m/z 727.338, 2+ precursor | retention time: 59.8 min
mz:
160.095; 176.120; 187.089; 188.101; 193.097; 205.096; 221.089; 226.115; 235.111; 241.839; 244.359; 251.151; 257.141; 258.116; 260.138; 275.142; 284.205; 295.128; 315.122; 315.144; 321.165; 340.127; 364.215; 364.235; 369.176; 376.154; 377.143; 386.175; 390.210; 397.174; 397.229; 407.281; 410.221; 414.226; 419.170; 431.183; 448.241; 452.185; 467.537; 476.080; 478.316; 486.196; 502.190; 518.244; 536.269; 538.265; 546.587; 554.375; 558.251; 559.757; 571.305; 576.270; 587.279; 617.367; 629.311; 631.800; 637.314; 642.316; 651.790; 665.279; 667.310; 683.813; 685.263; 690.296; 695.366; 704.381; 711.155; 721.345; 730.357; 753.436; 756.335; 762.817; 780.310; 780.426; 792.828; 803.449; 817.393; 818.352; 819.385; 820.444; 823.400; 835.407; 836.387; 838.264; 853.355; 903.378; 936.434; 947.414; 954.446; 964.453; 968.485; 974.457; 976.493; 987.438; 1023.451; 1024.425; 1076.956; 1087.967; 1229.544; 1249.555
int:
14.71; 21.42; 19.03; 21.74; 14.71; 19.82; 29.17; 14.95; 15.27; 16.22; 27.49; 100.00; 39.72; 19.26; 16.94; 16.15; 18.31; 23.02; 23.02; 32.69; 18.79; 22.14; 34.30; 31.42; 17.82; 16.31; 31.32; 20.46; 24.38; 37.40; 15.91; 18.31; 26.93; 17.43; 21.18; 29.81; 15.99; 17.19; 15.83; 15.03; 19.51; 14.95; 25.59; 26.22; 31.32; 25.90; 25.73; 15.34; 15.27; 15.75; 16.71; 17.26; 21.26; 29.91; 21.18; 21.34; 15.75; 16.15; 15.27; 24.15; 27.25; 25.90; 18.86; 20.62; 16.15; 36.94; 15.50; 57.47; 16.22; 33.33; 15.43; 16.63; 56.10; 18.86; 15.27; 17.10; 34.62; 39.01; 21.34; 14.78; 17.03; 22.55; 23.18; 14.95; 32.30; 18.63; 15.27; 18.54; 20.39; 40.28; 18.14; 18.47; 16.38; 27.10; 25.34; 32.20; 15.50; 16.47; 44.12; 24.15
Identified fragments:
* 390.210 = y3
* 817.393 = y7
* 964.453 = y8
* 377.143 = b3
* 936.434 = b8
* 947.414 = y8-NH3
* 235.111 = a2
Proposed sequence: DFNLFGQNQNTR [0.90]
Calculated mass: 1452.6746 Da
Backbone bonds with an ion: 5 of 11
Protein match: DnaJ homolog subfamily B member 9 (Dnajb9, P97554)
Organism: Rattus norvegicus
Neutral mass: 1452.661 Da

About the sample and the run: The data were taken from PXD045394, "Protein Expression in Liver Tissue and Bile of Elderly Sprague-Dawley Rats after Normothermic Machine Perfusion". The sample was obtained from Rattus norvegicus. Sample conditions: strain: Sprague-Dawley; material: liver tissue. Protease: trypsin. MS instrument: impact II.